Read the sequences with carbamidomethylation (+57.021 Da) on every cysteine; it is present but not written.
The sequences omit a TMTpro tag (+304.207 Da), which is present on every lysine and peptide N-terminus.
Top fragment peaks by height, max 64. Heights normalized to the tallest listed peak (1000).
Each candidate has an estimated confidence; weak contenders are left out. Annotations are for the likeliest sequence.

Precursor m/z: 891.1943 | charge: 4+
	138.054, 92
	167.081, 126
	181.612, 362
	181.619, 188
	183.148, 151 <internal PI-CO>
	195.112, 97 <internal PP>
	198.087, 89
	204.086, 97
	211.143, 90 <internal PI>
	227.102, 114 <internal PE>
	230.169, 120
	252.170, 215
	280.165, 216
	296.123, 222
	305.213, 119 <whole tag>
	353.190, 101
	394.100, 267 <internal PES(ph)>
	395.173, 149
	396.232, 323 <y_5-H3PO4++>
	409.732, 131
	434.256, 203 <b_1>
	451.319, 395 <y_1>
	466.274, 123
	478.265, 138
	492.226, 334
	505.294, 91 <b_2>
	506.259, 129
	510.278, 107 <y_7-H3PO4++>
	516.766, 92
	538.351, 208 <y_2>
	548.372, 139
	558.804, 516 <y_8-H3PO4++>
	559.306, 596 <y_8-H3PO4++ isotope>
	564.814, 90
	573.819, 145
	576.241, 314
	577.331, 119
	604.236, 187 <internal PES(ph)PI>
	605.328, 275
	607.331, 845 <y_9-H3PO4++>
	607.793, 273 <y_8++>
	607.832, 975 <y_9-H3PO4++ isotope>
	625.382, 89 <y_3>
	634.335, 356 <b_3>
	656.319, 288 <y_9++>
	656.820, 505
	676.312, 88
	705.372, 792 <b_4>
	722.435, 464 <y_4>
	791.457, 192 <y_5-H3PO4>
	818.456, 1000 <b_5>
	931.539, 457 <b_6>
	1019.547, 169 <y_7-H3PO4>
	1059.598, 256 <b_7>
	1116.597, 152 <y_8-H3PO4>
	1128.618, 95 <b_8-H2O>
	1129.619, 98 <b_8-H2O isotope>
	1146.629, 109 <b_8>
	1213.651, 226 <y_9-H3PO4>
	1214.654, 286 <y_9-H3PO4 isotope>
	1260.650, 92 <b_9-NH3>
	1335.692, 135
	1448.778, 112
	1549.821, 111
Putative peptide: EAEALLQSMGLTPES(ph)PIVPPPMS(ph)PSSK (prob. 60%); or EAEALLQSMGLT(ph)PESPIVPPPMS(ph)PSSK (prob. 40%)
Positional isomers that this scan does not fully resolve.
Taxon: Homo sapiens
Precursor neutral mass: 3560.748 Da

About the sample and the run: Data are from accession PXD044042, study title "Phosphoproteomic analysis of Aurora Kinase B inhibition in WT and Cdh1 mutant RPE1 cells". Sample species: Homo sapiens. Urea lysis, reduction/alkylation, LysC/trypsin digestion, TMT16 labelling, pooling, Fe-NTA phosphopeptide enrichment, StageTip desalting; hrMS2 on Orbitrap Eclipse (flow-through fractionated by basic reverse phase for RTS-SPS-MS3). Sample conditions: strain: RPE1; material: cells; tmt mix: wild type and Cdh1 mutant, barasertib and untreated. For digestion, trypsin was used. Mass spectrometer Orbitrap Eclipse, fragmentation HCD.